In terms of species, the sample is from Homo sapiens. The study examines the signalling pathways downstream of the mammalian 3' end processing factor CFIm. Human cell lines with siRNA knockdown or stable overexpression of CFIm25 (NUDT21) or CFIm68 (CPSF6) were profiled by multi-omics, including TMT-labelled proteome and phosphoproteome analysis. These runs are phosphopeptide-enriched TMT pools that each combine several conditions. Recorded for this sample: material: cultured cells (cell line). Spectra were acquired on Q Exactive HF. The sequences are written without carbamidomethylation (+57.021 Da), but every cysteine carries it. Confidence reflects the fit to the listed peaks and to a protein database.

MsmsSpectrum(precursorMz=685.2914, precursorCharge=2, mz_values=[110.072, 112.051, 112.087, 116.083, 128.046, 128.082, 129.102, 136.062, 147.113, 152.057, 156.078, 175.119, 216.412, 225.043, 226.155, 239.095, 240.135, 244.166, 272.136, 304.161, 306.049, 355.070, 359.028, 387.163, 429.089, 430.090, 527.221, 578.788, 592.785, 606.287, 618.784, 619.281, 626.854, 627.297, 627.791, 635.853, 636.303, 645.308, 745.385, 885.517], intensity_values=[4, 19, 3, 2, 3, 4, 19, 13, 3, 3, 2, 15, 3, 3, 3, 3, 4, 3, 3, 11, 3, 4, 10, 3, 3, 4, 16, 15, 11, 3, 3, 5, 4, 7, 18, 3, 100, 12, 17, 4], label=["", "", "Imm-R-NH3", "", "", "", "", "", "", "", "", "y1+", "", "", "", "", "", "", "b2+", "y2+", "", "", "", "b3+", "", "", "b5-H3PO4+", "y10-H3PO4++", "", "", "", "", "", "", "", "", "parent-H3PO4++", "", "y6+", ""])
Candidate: DRDAS[+79.9663]PSKEER - very high, 99%
Modified residues: phosphorylation on S5
Formula: C50H85N18O25P
Monoisotopic mass: 1368.5671 Da
Precursor mass error: +0.8 ppm
Cleavages seen: 5 of 10
Organism: Homo sapiens
Residues whose order the peaks leave open: D1-R2, A4-S5, P6-E9